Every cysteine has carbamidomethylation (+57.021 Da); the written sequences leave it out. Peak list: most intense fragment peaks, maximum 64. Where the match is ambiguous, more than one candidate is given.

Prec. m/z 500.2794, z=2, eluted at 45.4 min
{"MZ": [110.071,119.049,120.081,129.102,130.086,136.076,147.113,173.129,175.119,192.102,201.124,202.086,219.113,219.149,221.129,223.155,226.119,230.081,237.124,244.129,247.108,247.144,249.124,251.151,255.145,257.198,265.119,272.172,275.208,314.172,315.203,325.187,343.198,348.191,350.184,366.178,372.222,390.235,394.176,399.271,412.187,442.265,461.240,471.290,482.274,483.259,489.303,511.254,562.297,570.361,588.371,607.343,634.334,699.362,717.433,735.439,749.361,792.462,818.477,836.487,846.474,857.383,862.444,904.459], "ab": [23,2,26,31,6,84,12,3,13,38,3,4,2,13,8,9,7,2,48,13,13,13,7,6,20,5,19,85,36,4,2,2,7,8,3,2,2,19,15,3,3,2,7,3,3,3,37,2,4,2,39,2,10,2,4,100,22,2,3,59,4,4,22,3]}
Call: YTFVVDKK [0.99]
Matched intensity: 68%
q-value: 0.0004
Labelled peaks:
y1	147.113
y2	275.208
y3	390.235
y4	489.303
y5	588.371
y6	735.439
y7	836.487
b2	265.119
b3	412.187
b4	511.254
y1-H2O	129.102
y1-NH3	130.086
y2-H2O	257.198
y3-H2O	372.222
y4-H2O	471.290
y5-H2O	570.361
y6-H2O	717.433
y7-H2O	818.477
b2-H2O	247.108
b3-H2O	394.176
a2	237.124
a4	483.259
int(FV-CO)	219.149
int(TF-CO)	221.129
int(DK)	244.129
int(FV)	247.144
int(TF)	249.124
int(VVD)	314.172
int(VDK)	343.198
int(TFV)	348.191
int(VVDK)	442.265
int(FVVD)	461.240
F immonium	120.081
Y immonium	136.076

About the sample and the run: Digestion was done with trypsin. Instrument = Orbitrap Exploris 480.